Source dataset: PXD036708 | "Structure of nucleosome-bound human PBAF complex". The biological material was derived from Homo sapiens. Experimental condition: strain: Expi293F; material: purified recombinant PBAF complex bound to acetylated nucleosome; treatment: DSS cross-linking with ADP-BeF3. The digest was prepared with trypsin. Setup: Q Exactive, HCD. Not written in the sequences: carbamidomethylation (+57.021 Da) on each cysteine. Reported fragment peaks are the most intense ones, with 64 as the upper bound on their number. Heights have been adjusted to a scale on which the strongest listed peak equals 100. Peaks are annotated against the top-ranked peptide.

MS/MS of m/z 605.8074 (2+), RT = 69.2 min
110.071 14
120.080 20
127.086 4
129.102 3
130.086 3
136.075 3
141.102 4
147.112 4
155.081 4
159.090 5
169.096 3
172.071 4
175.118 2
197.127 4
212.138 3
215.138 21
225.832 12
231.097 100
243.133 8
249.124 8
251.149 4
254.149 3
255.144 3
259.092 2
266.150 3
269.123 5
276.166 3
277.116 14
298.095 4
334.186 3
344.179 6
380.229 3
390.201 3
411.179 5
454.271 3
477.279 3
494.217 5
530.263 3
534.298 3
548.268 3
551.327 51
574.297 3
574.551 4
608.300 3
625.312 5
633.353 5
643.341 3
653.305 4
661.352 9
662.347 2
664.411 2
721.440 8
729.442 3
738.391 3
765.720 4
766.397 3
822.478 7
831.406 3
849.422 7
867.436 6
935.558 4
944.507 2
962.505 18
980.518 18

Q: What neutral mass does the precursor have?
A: Neutral mass = 2 × (m/z − 1.00728) = 1209.600 Da.

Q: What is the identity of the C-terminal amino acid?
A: The residue is aspartate (D).

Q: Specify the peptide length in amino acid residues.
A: 10 residues.

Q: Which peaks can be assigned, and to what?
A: 110.071 (Imm-H); 215.138 (a2+); 231.097 (y2+); 243.133 (b2+); 251.149 (int(HL)); 298.095 (int(CH)); 344.179 (y3+); 411.179 (int(ICH)); 625.312 (a5+); 653.305 (b5+); 849.422 (b7-H2O+); 867.436 (b7+); 962.505 (b8-H2O+); 980.518 (b8+)

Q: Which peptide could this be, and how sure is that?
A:
  EIICHLTLPD, confident, 99%

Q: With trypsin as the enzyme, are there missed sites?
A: Missed sites: 0.

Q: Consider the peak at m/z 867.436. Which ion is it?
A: At m/z 867.436: b7+, corresponding to the first 7 residues (EIICHLT), charge 1+.

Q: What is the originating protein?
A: AT-rich interactive domain-containing protein 2 (ARID2, Q68CP9), residues 402 to 411.

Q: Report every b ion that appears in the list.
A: b2, b5, b7 and b8.